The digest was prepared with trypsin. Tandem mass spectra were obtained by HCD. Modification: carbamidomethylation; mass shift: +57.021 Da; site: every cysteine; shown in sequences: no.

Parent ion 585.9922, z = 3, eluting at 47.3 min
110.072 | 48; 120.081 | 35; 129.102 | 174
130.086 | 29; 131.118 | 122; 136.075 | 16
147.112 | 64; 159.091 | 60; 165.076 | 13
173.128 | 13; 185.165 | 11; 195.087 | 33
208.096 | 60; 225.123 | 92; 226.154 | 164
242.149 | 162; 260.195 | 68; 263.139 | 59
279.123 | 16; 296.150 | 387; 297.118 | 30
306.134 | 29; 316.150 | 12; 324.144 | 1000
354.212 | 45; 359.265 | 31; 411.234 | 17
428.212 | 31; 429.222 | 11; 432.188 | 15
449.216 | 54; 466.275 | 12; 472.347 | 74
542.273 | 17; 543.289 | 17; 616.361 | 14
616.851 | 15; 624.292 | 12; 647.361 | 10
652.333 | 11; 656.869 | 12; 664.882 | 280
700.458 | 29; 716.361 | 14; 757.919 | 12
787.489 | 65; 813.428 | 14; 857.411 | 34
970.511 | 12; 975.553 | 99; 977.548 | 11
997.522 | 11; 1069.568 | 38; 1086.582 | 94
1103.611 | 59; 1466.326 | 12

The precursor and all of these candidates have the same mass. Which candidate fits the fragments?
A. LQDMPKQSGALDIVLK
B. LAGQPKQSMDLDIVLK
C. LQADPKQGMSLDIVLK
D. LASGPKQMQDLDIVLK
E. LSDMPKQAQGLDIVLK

The answer is LQADPKQGMSLDIVLK, option C. The b and y ion matches total 7 for A, 7 for B, 13 for C, 6 for D and 6 for E.

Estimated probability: 99%
Ions assigned: 664.882 y12²⁺, 129.102 y1-H2O, 242.149 b2, 975.553 y9, 1086.582 y10-NH3, 225.123 b2-NH3, 472.347 y4, 260.195 y2, 787.489 y7, 147.112 y1, 1103.611 y10, 354.212 internal-PKQ, 359.265 y3, 428.212 b4, 700.458 y6, 130.086 y1-NH3, 542.273 internal-PKQGM, 411.234 internal-PKQG, 813.428 y15-NH3²⁺, 616.361 y11²⁺, 757.919 y14²⁺, 316.150 internal-SLD